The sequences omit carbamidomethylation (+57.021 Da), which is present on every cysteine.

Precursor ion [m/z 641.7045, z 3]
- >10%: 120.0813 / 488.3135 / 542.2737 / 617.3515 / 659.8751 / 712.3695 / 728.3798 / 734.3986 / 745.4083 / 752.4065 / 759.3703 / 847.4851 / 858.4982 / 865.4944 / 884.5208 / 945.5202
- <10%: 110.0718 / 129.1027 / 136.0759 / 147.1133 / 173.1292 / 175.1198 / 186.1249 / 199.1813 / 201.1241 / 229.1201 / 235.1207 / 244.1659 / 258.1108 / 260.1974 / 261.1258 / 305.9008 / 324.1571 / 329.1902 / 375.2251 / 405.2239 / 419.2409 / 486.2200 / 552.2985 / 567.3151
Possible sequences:
1. IPHAVFSLLSLQELDLK | 99%
Precursor mass error: +2.1 ppm
Matched intensity: 78%
Backbone bonds with an ion: 11 of 16
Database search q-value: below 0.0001
Protein: Volume-regulated anion channel subunit LRRC8C (LRRC8C, Q8TDW0)
Location: 604-620
Precursor neutral mass: 1922.092 Da
Order not fixed by the main ion series: I1-A4, V5-S7
Identified fragments:
y(1)+	147.1133
y(2)+	260.1974
y(3)+	375.2251
y(4)+	488.3135
y(5)+	617.3515
y(6)+	745.4083
y(7)+	858.4982
y(8)+	945.5202
b(4)+	419.2409
b(7)+	752.4065
b(8)+	865.4944
y(1)-H2O+	129.1027
y(6)-NH3+	728.3798
b(7)-H2O+	734.3986
b(8)-H2O+	847.4851
internal-SL-CO	173.1292
internal-SL	201.1241
internal-LD	229.1201
internal-PH	235.1207
internal-QE	258.1108
internal-PHAV	405.2239
internal-QELD	486.2200
imm. H	110.0718
imm. F	120.0813

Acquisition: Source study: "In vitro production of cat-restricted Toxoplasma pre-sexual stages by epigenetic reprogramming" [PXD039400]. Species listed for the study: Homo sapiens and Toxoplasma gondii RH. The sample: strain: RH AP2XII-1 mAID / AP2XI-2 mAID; material: infected human foreskin fibroblast cells; genotype: AP2XII-1 and AP2XI-2 conditional double knockdown (auxin-inducible degron); treatment: indole-3-acetic acid (AP2 depletion); time: 48 h; medium: DMEM with 10% fetal bovine serum. The peptides come from proteins digested with trypsin. MS used: Q Exactive HF.